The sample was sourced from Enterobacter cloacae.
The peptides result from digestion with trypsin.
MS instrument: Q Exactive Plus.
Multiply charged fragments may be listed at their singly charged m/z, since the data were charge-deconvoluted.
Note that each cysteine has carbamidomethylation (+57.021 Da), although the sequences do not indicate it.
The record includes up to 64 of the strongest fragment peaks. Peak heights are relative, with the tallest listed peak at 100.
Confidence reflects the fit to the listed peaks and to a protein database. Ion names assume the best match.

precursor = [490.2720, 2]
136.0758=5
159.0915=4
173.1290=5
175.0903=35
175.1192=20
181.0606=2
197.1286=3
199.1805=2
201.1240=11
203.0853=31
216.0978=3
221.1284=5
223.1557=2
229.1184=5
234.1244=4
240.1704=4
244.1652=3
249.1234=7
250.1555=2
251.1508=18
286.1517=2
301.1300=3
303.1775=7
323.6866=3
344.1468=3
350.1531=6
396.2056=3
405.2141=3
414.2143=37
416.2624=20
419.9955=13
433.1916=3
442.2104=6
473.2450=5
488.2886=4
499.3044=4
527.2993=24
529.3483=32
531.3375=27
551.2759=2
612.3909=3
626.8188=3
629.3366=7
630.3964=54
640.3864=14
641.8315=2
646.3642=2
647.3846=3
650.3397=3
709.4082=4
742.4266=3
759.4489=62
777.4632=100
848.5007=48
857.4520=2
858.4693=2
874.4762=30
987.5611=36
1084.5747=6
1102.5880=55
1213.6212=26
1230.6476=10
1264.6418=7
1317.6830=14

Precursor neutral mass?
It is 978.529 Da, since (m/z − 1.00728) × 2 gives that value.

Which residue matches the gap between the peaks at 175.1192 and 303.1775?
The gap comes to 128.0583. The residue that fits is glutamine (Q), residue mass 128.0586.

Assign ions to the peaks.
777.4632 = y6; 759.4489 = y6-18; 630.3964 = y5; 848.5007 = y7; 175.0903 = a2; 529.3483 = y4; 203.0853 = b2; 416.2624 = y3; 175.1192 = y1; 249.1234 = int(FT); 303.1775 = y2; 350.1531 = b3; 221.1284 = int(FT-28); 433.1916 = b4-18; 286.1517 = y2-17

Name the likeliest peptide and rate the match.
MAFTLLQR (confident)

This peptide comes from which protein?
Recombination protein RecR (recR, A0A144TUM1), residues 28 to 35.

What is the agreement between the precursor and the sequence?
We calculate m/z 490.2733, so the error is -2.7 ppm.

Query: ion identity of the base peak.
That's y6 at m/z 777.4632, in other words the last 6 residues (FTLLQR), charge 1+.

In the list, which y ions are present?
y1, y2, y3, y4, y5, y6 and y7.